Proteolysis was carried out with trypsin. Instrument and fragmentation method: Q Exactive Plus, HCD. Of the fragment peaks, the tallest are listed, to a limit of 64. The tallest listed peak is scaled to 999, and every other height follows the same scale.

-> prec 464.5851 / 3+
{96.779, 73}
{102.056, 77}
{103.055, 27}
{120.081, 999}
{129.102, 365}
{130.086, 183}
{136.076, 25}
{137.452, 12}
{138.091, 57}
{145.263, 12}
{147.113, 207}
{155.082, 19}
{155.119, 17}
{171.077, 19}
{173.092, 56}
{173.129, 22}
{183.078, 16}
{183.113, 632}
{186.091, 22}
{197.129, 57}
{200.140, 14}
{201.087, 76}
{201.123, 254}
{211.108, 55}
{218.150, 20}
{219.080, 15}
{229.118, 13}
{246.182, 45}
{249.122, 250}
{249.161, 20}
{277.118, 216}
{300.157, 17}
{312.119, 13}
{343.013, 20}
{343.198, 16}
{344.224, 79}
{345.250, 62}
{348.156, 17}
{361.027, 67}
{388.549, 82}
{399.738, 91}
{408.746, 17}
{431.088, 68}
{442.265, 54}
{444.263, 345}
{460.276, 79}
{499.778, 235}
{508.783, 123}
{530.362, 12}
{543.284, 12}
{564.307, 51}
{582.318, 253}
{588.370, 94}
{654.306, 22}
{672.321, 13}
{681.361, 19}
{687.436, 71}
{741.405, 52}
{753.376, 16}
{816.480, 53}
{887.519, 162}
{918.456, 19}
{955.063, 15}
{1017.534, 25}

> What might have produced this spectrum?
{"EVFEAEVKDVVK": 0.99}

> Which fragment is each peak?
{"147.113": "y1", "246.182": "y2", "345.250": "y3", "173.129": "y3++", "460.276": "y4", "588.370": "y5", "687.436": "y6", "344.224": "y6++", "816.480": "y7", "408.746": "y7++", "887.519": "y8", "444.263": "y8++", "508.783": "y9++", "582.318": "y10++", "388.549": "y10+++", "229.118": "b2", "129.102": "y1-H2O", "130.086": "y1-NH3", "442.265": "y4-H2O", "399.738": "y7-H2O++", "499.778": "y9-H2O++", "211.108": "b2-H2O", "102.056": "a1", "201.123": "a2", "173.092": "int. EA-CO", "183.078": "int. EA-H2O", "201.087": "int. EA", "249.122": "int. FE-CO", "277.118": "int. FE", "300.157": "int. AEV", "343.198": "int. VKD", "348.156": "int. FEA", "120.081": "imm F"}